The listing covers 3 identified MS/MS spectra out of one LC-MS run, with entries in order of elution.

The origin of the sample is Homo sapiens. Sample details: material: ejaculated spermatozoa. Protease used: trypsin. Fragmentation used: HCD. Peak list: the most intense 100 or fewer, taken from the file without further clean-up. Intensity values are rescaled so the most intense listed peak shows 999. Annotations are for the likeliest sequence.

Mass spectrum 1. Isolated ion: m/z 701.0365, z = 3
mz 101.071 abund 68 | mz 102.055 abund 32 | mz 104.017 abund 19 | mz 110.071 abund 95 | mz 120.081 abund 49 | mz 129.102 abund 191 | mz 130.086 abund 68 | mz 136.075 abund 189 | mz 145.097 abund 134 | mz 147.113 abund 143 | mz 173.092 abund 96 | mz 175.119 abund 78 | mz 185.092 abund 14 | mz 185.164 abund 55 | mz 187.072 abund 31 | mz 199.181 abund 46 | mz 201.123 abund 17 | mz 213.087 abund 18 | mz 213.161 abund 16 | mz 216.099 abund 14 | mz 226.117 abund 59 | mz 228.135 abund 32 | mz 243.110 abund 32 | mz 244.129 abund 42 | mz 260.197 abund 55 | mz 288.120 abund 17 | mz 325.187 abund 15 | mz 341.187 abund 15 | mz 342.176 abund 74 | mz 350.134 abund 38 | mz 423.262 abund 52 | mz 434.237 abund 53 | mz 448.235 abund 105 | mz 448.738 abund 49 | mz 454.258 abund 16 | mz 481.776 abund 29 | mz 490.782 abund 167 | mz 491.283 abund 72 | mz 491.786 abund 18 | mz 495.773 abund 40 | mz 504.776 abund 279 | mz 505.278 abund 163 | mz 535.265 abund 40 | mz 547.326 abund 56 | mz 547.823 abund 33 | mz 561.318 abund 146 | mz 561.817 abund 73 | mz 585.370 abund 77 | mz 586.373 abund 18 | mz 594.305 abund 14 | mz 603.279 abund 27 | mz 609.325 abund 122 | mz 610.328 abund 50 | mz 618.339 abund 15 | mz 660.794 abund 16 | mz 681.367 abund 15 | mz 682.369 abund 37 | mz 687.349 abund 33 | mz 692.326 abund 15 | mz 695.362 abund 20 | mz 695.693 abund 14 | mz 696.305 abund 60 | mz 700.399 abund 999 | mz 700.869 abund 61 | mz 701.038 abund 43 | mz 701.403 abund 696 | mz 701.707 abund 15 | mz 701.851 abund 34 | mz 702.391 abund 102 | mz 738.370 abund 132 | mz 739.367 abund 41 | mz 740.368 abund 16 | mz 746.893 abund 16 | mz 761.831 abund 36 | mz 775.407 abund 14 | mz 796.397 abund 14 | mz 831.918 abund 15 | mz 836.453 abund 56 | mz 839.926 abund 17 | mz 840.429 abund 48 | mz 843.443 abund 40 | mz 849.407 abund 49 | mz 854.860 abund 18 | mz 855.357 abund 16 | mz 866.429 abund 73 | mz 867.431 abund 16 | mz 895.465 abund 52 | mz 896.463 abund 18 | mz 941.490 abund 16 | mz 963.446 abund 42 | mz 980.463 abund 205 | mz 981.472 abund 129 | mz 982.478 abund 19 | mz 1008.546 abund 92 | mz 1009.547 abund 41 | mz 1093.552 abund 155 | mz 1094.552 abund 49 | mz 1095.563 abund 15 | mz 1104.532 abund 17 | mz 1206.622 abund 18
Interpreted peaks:
- y1, 147.113
- y2, 260.197
- y3, 423.262
- y5, 609.325
- y6, 738.370
- y7, 866.429
- y8, 980.463
- y9, 1093.552
- y10, 1206.622
- y14²⁺, 843.443
- b2, 173.092
- b3, 288.120
- b6, 681.367
- b6²⁺, 341.187
- b7, 796.397
- b8, 895.465
- b8²⁺, 448.235
- b9, 1008.546
- b9²⁺, 504.776
- b10²⁺, 561.318
- b11²⁺, 618.339
- b12²⁺, 682.369
- b13²⁺, 746.893
- b14²⁺, 775.407
- b15²⁺, 839.926
- y1-H2O, 129.102
- y1-NH3, 130.086
- y7-NH3, 849.407
- y8-NH3, 963.446
- b5-H2O, 535.265
- b9-H2O²⁺, 495.773
- a2, 145.097
- prec-NH3³⁺, 695.362
- prec³⁺, 701.038
- internal-VI-CO, 185.164
- internal-AD, 187.072
- internal-VI, 213.161
- internal-IN, 228.135
- internal-NQ, 243.110
- internal-DK, 244.129
- internal-GEY, 350.134
- imm(Q), 101.071
- imm(E), 102.055
- imm(H), 110.071
- imm(Y), 136.075
- b8²⁺+i, 448.738
- b9²⁺+i, 505.278
- b10²⁺+i, 561.817
- y5+i, 610.328
- prec-NH3³⁺+i, 695.693
- y6+i, 739.367
- y6+2i, 740.368
- y7+i, 867.431
- b8+i, 896.463
- y8+i, 981.472
- y8+2i, 982.478
- b9+i, 1009.547
- y9+i, 1094.552
- y9+2i, 1095.563
Likeliest peptide: TADKHKDVIINQEGEYIK
Est. probability: 99%

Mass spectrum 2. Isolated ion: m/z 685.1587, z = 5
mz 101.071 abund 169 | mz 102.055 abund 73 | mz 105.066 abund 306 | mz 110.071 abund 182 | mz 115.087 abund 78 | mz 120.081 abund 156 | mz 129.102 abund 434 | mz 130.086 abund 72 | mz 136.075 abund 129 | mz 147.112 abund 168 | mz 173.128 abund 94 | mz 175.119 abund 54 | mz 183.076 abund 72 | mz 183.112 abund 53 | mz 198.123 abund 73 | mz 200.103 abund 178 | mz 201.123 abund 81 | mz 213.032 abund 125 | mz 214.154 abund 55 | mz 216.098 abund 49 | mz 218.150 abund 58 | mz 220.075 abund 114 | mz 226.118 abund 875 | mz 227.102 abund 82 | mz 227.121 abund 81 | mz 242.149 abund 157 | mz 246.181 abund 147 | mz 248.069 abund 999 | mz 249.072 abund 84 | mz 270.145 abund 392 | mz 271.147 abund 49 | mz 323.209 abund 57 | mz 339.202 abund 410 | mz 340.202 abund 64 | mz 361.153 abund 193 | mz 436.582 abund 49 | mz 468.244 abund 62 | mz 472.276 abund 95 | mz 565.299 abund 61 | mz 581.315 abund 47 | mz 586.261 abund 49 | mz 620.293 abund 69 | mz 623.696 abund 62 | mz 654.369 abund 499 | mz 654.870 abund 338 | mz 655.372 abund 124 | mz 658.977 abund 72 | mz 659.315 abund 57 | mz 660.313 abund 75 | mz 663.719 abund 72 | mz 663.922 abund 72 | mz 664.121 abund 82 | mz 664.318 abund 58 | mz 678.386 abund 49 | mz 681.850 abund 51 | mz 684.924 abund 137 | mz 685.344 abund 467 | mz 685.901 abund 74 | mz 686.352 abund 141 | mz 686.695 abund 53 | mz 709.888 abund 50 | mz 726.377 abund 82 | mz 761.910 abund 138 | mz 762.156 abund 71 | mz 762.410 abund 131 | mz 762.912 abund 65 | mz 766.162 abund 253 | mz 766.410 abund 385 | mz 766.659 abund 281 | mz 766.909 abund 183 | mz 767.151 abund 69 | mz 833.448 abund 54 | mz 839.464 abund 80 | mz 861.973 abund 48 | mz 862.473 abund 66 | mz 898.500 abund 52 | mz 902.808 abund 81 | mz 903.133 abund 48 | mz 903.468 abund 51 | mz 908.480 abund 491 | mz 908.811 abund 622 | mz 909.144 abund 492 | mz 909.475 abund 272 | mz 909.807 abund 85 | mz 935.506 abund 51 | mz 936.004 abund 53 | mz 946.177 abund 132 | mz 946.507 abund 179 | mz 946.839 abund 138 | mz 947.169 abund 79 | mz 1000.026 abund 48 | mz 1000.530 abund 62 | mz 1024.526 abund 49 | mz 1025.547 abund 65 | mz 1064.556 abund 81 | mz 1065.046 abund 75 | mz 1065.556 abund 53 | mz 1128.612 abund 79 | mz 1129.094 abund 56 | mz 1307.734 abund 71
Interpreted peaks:
- y1, 147.112
- y2, 246.181
- y4, 472.276
- y8, 898.500
- y12, 1307.734
- y12²⁺, 654.369
- y12³⁺, 436.582
- y14²⁺, 761.910
- y16²⁺, 861.973
- y17²⁺, 935.506
- y18²⁺, 1000.026
- y19²⁺, 1064.556
- y20²⁺, 1128.612
- y24³⁺, 908.480
- y25³⁺, 946.177
- b2, 248.069
- b3, 361.153
- b5, 586.261
- y1-H2O, 129.102
- y1-NH3, 130.086
- y13-NH3²⁺, 709.888
- a2, 220.075
- internal-PPK, 323.209
- internal-IPQ, 339.202
- internal-QIPE, 468.244
- internal-PQIPE, 565.299
- internal-PQIPEI, 678.386
- imm(Q), 101.071
- imm(E), 102.055
- imm(F), 120.081
- b2+i, 249.072
- internal-IPQ+i, 340.202
- y12²⁺+i, 654.870
- y12²⁺+2i, 655.372
- y14²⁺+i, 762.410
- y14²⁺+2i, 762.912
- y16²⁺+i, 862.473
- y24³⁺+i, 908.811
- y24³⁺+2i, 909.144
- y24³⁺+3i, 909.475
- y17²⁺+i, 936.004
- y25³⁺+i, 946.507
- y25³⁺+2i, 946.839
- y25³⁺+3i, 947.169
- y18²⁺+i, 1000.530
Likeliest peptide: SC[Carbamidomethyl]IPQIPEIQKEEFSLSQPPKSPNKSPEVK
Est. probability: 99%

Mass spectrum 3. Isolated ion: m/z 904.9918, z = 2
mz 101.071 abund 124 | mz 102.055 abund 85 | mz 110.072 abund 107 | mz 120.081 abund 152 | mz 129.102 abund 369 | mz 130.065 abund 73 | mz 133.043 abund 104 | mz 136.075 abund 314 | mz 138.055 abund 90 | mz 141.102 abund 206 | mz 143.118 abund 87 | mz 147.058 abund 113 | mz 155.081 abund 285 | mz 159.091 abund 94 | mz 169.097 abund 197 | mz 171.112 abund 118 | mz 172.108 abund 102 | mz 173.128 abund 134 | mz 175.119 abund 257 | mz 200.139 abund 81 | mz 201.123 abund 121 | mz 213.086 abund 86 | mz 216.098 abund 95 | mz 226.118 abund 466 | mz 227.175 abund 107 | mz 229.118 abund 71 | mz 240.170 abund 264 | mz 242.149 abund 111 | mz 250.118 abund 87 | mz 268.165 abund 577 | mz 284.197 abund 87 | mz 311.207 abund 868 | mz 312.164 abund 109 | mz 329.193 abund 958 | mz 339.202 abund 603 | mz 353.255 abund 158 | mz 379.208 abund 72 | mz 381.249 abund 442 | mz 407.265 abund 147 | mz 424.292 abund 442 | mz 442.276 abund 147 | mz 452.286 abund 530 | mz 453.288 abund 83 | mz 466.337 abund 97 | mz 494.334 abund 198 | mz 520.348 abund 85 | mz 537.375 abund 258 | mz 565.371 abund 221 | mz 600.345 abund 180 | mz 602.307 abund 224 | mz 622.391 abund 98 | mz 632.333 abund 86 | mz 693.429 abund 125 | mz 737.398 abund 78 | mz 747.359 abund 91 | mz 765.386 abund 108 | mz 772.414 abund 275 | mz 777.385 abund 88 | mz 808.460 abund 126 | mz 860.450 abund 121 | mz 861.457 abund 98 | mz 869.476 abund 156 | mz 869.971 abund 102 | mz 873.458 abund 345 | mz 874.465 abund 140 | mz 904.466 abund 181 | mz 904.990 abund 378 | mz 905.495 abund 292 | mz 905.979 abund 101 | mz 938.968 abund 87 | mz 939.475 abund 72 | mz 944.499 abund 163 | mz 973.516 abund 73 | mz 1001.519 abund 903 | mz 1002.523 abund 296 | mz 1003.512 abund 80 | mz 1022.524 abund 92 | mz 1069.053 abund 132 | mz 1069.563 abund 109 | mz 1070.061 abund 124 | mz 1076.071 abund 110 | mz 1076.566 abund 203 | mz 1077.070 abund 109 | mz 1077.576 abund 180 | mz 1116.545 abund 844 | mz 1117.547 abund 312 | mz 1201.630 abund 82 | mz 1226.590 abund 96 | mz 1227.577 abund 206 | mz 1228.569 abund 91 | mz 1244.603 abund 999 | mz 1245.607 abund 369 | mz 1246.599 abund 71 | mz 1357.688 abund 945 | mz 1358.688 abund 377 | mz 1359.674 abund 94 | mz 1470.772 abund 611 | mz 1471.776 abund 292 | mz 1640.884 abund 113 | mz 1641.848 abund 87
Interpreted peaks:
- y1, 175.119
- y3, 329.193
- y4, 442.276
- y5, 602.307
- y7, 772.414
- y8, 873.458
- y9, 944.499
- y10, 1001.519
- y11, 1116.545
- y12, 1244.603
- y13, 1357.688
- y14, 1470.772
- y16, 1640.884
- y17²⁺, 869.476
- b2, 169.097
- b3, 226.118
- b4, 339.202
- b5, 452.286
- b6, 565.371
- b7, 693.429
- b8, 808.460
- y3-NH3, 312.164
- y12-H2O, 1226.590
- y12-NH3, 1227.577
- b12-H2O, 1076.566
- a2, 141.102
- a4, 311.207
- a5, 424.292
- a6, 537.375
- prec²⁺, 904.990
- internal-GI-CO, 143.118
- internal-PG, 155.081
- internal-GI, 171.112
- internal-IL, 227.175
- internal-LQ, 242.149
- internal-PGI, 268.165
- internal-GIL, 284.197
- internal-PGIL, 381.249
- internal-PGILL, 494.334
- internal-PGILLQ, 622.391
- imm(Q), 101.071
- imm(C(cam)), 133.043
- b5+i, 453.288
- y17²⁺+i, 869.971
- y8+i, 874.465
- prec²⁺+i, 905.495
- y10+i, 1002.523
- b12-H2O+i, 1077.576
- y11+i, 1117.547
- y12+i, 1245.607
- y13+i, 1358.688
- y14+i, 1471.776
Likeliest peptide: APGILLQDGATGLC[Carbamidomethyl]LPGR
Est. probability: 99%